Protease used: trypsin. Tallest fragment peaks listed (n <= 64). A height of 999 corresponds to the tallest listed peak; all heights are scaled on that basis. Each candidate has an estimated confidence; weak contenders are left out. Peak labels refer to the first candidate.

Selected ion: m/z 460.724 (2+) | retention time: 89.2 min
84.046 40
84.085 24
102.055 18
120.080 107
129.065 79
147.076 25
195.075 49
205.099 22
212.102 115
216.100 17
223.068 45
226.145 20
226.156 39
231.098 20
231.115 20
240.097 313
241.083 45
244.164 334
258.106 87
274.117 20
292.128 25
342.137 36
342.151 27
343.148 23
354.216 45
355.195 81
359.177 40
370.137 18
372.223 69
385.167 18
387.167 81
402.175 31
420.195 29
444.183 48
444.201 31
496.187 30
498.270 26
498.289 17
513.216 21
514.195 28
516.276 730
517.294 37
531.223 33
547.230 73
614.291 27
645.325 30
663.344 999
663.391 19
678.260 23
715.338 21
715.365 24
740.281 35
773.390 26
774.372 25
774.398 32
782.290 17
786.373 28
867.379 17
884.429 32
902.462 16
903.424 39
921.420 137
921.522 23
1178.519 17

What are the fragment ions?
a1 at 102.055, Imm-F at 120.080, y2-H2O at 226.156, b2-H2O at 240.097, b2-NH3 at 241.083, y2 at 244.164, b2 at 258.106, int. FGS-H2O at 274.117, int. FGS at 292.128, y3-NH3 at 355.195, y3 at 372.223, b3-H2O at 387.167, b4-H2O at 444.183, y5-H2O at 498.270, y5 at 516.276, b5-H2O at 531.223, y6 at 663.344, y7-H2O at 773.390, y7-NH3 at 774.372

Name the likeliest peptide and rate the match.
- EQFGSQPK - fairly high